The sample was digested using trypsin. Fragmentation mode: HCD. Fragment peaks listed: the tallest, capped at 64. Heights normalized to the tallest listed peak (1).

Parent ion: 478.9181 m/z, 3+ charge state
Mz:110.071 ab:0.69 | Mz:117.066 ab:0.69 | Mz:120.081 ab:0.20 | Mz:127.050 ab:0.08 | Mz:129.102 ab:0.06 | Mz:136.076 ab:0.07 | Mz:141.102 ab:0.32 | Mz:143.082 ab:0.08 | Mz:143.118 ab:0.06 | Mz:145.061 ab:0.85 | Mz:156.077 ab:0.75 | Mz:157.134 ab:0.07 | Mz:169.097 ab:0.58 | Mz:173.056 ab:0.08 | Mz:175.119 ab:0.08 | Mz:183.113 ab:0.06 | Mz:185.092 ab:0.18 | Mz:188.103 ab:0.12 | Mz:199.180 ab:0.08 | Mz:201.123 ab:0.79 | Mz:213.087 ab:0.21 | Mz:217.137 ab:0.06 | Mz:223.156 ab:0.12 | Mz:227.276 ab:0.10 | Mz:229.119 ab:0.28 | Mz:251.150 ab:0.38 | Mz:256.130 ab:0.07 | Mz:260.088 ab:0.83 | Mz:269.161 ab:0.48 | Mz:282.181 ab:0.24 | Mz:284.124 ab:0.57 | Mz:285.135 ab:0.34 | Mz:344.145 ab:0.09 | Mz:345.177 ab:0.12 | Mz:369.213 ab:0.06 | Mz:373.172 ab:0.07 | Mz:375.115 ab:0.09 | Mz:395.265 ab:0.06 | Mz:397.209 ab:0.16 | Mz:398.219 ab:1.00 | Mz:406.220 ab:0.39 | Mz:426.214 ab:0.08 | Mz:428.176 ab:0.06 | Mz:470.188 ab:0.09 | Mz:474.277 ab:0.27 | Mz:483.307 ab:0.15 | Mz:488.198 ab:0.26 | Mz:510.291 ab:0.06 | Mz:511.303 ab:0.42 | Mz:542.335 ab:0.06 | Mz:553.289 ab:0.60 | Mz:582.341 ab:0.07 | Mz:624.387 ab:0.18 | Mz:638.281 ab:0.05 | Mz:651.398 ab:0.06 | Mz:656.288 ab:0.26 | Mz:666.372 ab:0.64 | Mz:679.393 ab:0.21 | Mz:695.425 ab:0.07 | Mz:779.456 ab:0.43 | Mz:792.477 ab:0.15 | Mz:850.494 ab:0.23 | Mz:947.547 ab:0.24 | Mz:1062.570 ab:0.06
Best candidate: SGDIDPAIIFHLH
Probability: 99%
PTMs: none
Formula: C66H99N17O19
Theoretical neutral mass: 1433.7303 Da
Precursor mass error: +1.5 ppm
Explained intensity: 87%
Measured neutral mass: 1433.732 Da
Cleavage: one end was not made by the enzyme
Order taken from the database: S1-G2
Peak assignments:
m/z 110.071: immonium H
m/z 117.066: a2
m/z 120.081: immonium F
m/z 127.050: b2-H2O
m/z 141.102: int. PA-CO
m/z 145.061: b2
m/z 156.077: y1
m/z 169.097: int. PA
m/z 173.056: int. GD
m/z 185.092: int. DP-CO
m/z 201.123: int. DI-CO
m/z 213.087: int. DP
m/z 229.119: int. DI
m/z 251.150: y2-H2O
m/z 260.088: b3
m/z 269.161: y2
m/z 282.181: int. PAI
m/z 284.124: int. DPA
m/z 285.135: int. FH
m/z 344.145: int. DID
m/z 345.177: a4
m/z 373.172: b4
m/z 395.265: int. PAII
m/z 397.209: int. IDPA
m/z 398.219: int. IFH
m/z 406.220: y3
m/z 470.188: b5-H2O
m/z 474.277: y8^2+
m/z 488.198: b5
m/z 511.303: int. IIFH
m/z 542.335: int. PAIIF
m/z 553.289: y4
m/z 638.281: b7-H2O
m/z 656.288: b7
m/z 666.372: y5
m/z 679.393: int. PAIIFH
m/z 779.456: y6
m/z 850.494: y7
m/z 947.547: y8
m/z 1062.570: y9